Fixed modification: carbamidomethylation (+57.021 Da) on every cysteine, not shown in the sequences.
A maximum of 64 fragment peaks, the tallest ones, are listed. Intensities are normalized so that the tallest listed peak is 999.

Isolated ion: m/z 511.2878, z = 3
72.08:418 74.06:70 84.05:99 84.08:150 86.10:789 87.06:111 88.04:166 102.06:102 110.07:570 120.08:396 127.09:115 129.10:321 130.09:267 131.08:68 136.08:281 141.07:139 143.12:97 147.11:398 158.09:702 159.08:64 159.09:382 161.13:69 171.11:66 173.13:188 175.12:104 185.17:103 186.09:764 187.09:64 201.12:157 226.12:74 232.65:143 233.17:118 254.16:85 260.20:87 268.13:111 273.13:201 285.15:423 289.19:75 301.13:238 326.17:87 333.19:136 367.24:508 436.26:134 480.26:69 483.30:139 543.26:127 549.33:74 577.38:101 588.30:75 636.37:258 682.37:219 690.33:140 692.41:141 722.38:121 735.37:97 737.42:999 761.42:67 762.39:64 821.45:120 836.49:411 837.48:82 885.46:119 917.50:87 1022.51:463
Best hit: RPIPLDSASSTFIK
ID confidence: high, 99%
Chemical formula: C69H114N18O21 | Calculated mass: 1530.8406 Da | Cleavages seen: 8 of 13 | Measured neutral mass: 1530.842 Da | Stretches of unproven order: R1-P2, S7-A8, S9-F12
Peaks accounted for: immonium L/I at 86.10, b3 at 367.24, y1 at 147.11, immonium F at 120.08, y1-H2O at 129.10, y1-NH3 at 130.09, y6 at 682.37, immonium D at 88.04, immonium K-NH3 at 84.08, b4++ at 232.65, b6 at 692.41, b3-H2O++ at 175.12, b5 at 577.38, y2 at 260.20, internal PLD at 326.17, b2 at 254.16, y1++ at 74.06

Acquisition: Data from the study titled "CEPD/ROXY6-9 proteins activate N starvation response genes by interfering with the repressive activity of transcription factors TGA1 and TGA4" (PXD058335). This one is from Arabidopsis thaliana. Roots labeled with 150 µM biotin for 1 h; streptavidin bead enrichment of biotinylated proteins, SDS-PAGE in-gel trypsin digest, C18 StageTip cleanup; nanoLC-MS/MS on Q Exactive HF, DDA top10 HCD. Sample details: strain: Col-0; material: root; treatment: biotin 150 µM, 1 h; extract: streptavidin pull-down of biotinylated proteins. The digestion used trypsin. Data acquired on Q Exactive HF. Fragment m/z values are singly charged equivalents where a charge could be assigned, and as recorded otherwise.